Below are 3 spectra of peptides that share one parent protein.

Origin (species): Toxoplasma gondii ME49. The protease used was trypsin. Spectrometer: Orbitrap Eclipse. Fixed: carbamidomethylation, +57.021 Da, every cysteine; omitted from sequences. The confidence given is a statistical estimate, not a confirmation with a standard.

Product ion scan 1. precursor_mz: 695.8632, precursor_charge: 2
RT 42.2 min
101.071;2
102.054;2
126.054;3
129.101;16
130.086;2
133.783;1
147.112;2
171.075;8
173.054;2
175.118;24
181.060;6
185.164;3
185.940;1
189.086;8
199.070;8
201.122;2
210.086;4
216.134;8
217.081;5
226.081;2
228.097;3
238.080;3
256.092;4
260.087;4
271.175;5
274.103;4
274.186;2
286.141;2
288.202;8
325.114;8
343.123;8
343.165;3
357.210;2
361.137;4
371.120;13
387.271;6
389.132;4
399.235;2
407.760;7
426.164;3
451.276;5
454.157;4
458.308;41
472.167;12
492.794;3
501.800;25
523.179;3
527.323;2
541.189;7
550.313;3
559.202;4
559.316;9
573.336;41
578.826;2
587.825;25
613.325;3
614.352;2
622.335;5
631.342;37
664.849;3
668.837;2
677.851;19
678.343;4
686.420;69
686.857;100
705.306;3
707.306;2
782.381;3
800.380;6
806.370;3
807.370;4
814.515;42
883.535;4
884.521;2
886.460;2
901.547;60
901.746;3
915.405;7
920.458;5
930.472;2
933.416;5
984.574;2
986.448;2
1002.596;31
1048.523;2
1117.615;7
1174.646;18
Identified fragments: [(175.118, "y1"), (288.202, "y2"), (387.271, "y3"), (458.308, "y4"), (573.336, "y5"), (686.420, "y6"), (814.515, "y7"), (407.760, "y7^2+"), (901.547, "y8"), (451.276, "y8^2+"), (1002.596, "y9"), (501.800, "y9^2+"), (1117.615, "y10"), (559.316, "y10^2+"), (1174.646, "y11"), (587.825, "y11^2+"), (631.342, "y12^2+"), (217.081, "b2"), (274.103, "b3"), (389.132, "b4"), (705.306, "b7"), (933.416, "b9"), (271.175, "y2-17"), (883.535, "y8-18"), (884.521, "y8-17"), (984.574, "y9-18"), (492.794, "y9-18^2+"), (550.313, "y10-18^2+"), (578.826, "y11-18^2+"), (622.335, "y12-18^2+"), (199.070, "b2-18"), (256.092, "b3-18"), (371.120, "b4-18"), (472.167, "b5-18"), (559.202, "b6-18"), (800.380, "b8-18"), (915.405, "b9-18"), (986.448, "b10-18"), (102.054, "a1"), (189.086, "a2"), (361.137, "a4"), (686.857, "prec-18^2+"), (173.054, "internal-GD"), (216.134, "internal-SK"), (260.087, "internal-SGD"), (286.141, "internal-DAV")]
Proposed sequence: ESGDTSKLDAVLR
Estimated probability: 0.99
Close rivals: n/a

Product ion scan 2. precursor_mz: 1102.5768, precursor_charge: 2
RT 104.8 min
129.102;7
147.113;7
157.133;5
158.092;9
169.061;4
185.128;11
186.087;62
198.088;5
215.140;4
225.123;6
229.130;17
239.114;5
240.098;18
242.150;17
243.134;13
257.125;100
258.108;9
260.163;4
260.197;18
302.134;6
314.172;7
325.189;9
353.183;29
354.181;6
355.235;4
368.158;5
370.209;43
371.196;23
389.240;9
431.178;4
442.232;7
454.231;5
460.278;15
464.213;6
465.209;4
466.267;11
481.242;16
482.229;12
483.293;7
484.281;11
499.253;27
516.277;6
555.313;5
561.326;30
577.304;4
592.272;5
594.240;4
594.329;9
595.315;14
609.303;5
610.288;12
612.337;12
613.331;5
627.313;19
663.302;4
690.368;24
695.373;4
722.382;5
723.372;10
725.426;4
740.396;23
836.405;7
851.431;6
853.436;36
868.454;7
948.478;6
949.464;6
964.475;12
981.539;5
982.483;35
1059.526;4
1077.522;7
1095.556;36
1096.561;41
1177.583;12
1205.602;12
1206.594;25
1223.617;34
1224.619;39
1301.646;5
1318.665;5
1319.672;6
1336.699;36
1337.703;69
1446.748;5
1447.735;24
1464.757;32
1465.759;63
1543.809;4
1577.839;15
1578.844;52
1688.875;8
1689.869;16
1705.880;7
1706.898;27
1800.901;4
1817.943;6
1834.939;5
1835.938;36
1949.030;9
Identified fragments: [(147.113, "y1"), (260.197, "y2"), (389.240, "y3"), (460.278, "y4"), (561.326, "y5"), (690.368, "y6"), (853.436, "y7"), (982.483, "y8"), (1095.556, "y9"), (1223.617, "y10"), (1336.699, "y11"), (1464.757, "y12"), (1577.839, "y13"), (1834.939, "y15"), (186.087, "b2"), (257.125, "b3"), (370.209, "b4"), (499.253, "b5"), (627.313, "b6"), (740.396, "b7"), (868.454, "b8"), (981.539, "b9"), (129.102, "y1-18"), (836.405, "y7-17"), (1205.602, "y10-18"), (1206.594, "y10-17"), (1319.672, "y11-17"), (1446.748, "y12-18"), (1447.735, "y12-17"), (1688.875, "y14-17"), (169.061, "b2-17"), (239.114, "b3-18"), (240.098, "b3-17"), (353.183, "b4-17"), (481.242, "b5-18"), (482.229, "b5-17"), (609.303, "b6-18"), (610.288, "b6-17"), (722.382, "b7-18"), (723.372, "b7-17"), (851.431, "b8-17"), (158.092, "a2"), (229.130, "a3"), (157.133, "internal-AL-28"), (185.128, "internal-AL"), (215.140, "internal-LE-28"), (225.123, "internal-LE-18"), (242.150, "internal-QL"), (243.134, "internal-LE"), (258.108, "internal-EQ"), (302.134, "internal-ETA"), (314.172, "internal-ALE"), (355.235, "internal-LQL"), (431.178, "internal-ETAE"), (442.232, "internal-ALEQ"), (483.293, "internal-QLQL"), (1096.561, "y9 M+1"), (1224.619, "y10 M+1"), (1689.869, "y14-17 M+1")]
Proposed sequence: NAALEQLQLQLEYETAELK
Estimated probability: 0.99
Close rivals: n/a

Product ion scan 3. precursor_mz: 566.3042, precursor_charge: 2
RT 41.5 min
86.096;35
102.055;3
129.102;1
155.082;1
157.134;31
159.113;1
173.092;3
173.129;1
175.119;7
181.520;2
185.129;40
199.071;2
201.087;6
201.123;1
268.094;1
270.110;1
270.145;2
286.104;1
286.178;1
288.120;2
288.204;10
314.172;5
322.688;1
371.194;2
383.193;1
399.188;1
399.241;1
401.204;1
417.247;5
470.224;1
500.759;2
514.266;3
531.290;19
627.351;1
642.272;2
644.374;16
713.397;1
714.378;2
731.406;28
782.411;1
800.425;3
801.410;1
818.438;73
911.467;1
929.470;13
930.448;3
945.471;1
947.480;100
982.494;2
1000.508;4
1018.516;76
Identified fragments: [(175.119, "y1"), (288.204, "y2"), (417.247, "y3"), (531.290, "y4"), (644.374, "y5"), (322.688, "y5^2+"), (731.406, "y6"), (818.438, "y7"), (947.480, "y8"), (1018.516, "y9"), (185.129, "b2"), (314.172, "b3"), (401.204, "b4"), (514.266, "y4-17"), (627.351, "y5-17"), (713.397, "y6-18"), (714.378, "y6-17"), (800.425, "y7-18"), (801.410, "y7-17"), (929.470, "y8-18"), (930.448, "y8-17"), (1000.508, "y9-18"), (500.759, "y9-18^2+"), (383.193, "b4-18"), (470.224, "b5-18"), (157.134, "a2"), (286.178, "a3"), (173.092, "internal-AE-28"), (173.129, "internal-SL-28"), (201.087, "internal-AE"), (201.123, "internal-SL"), (270.110, "internal-AES-18"), (288.120, "internal-AES"), (86.096, "imm(L/I)"), (102.055, "imm(E)")]
Proposed sequence: IAESSLNELR
Estimated probability: 0.99
Close rivals: n/a

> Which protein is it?
Uncharacterized protein (TGME49_308860, A0A125YYN9).

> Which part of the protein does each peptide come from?
NAALEQLQLQLEYETAELK (305-323), IAESSLNELR (335-344), ESGDTSKLDAVLR (359-371).

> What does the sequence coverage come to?
The sequence coverage is 42 of 654 residues, equal to 6%.